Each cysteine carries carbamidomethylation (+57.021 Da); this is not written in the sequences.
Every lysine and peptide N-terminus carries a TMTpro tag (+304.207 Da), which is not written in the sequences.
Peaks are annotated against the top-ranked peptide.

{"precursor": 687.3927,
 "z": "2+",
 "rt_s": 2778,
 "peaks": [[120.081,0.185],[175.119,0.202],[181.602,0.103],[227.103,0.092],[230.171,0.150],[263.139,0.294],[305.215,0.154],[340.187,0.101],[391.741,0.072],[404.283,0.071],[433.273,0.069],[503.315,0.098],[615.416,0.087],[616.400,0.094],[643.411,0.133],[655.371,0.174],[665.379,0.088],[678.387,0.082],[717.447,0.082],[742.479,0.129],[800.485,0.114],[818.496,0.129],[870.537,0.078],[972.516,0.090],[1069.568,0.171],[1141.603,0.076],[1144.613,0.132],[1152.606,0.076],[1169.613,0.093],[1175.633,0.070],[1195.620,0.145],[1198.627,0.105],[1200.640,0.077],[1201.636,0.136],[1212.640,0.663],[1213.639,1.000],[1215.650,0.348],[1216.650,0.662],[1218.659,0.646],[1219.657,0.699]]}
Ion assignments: y1+ +R 175.119 | y8+ 972.516 | b2+ +PT 503.315 | b3+ +L 616.400 | b4+ +T 717.447 | b5+ +T 818.496 | b5-H2O+ 800.485 | precursor-H2O++ 678.387 | F immonium 120.081 | whole tag 305.215
Plausible peptides: {"PTLTTFFSR": "very likely"}
Mods: only the fixed ones
Monoisotopic mass: 1372.7675 Da
Mass error: +2.4 ppm
Matched intensity: 15%
Backbone bonds with an ion: 6 of 8

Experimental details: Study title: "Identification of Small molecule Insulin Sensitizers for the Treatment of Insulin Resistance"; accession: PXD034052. Organism of origin: Mus musculus. Conditions of this sample: multiplex: pooled TMTpro-16plex channels of mixed experimental conditions. Digestion protease: trypsin. Setup: Orbitrap Eclipse, HCD.